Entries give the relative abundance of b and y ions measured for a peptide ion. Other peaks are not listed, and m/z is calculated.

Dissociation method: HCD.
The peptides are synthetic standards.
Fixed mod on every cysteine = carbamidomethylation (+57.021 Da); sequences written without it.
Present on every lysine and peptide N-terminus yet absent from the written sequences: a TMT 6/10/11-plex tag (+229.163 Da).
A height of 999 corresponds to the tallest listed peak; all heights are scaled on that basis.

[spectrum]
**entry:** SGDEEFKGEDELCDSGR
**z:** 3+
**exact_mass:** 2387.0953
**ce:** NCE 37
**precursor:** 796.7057
#|peak_mz|Relative intensity|annotation
1|175.119|190|y1
2|232.140|50|y2
3|317.202|100|b1
4|319.172|999|y3
5|374.224|40|b2
6|434.199|70|y4
7|489.251|470|b3
8|594.230|60|y5
9|618.293|140|b4
10|626.335|150|b7 2+
11|654.845|60|b8 2+
12|707.314|140|y6
13|719.367|170|b9 2+
14|747.336|200|b5
15|747.856|70|y11 2+
16|776.880|519|b10 2+
17|821.391|120|y12 2+
18|836.357|380|y7
19|841.401|340|b11 2+
20|885.912|50|y13 2+
21|894.404|90|b6
22|897.944|110|b12 2+
23|950.433|180|y14 2+
24|951.384|110|y8
25|977.959|40|b13 2+
26|1007.947|10|y15 2+
27|1035.472|320|b14 2+
28|1036.457|130|y16 2+
29|1078.988|20|b15 2+
30|1107.499|170|b16 2+
31|1137.448|190|y10
32|1494.706|20|y11

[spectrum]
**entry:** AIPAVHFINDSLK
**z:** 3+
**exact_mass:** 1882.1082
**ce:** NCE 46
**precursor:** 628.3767
#|peak_mz|Relative intensity|annotation
1|301.207|529|b1
2|376.276|320|y1
3|409.758|110|b6 2+
4|414.291|999|b2
5|489.360|80|y2
6|511.344|80|b3
7|576.392|180|y3
8|582.381|679|b4
9|681.450|509|b5
10|691.419|50|y4
11|805.462|60|y5
12|918.546|30|y6
13|1065.614|10|y7

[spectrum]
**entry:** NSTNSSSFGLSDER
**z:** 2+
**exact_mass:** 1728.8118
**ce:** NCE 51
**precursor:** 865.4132
#|peak_mz|Relative intensity|annotation
1|175.119|999|y1
2|304.162|879|y2
3|344.213|450|b1
4|419.188|20|y3
5|431.245|240|b2
6|506.221|10|y4
7|532.293|160|b3
8|646.336|230|b4
9|676.326|20|y6
10|733.368|90|b5
11|820.400|70|b6
12|907.432|30|b7

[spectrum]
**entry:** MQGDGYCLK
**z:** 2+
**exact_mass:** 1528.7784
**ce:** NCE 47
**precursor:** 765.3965
#|peak_mz|Relative intensity|annotation
1|361.211|999|b1
2|376.276|779|y1
3|489.269|420|b2
4|489.360|230|y2
5|546.291|130|b3
6|649.390|200|y3
7|661.318|629|b4
8|718.339|270|b5
9|869.475|130|y5
10|881.402|100|b6
11|1041.433|40|b7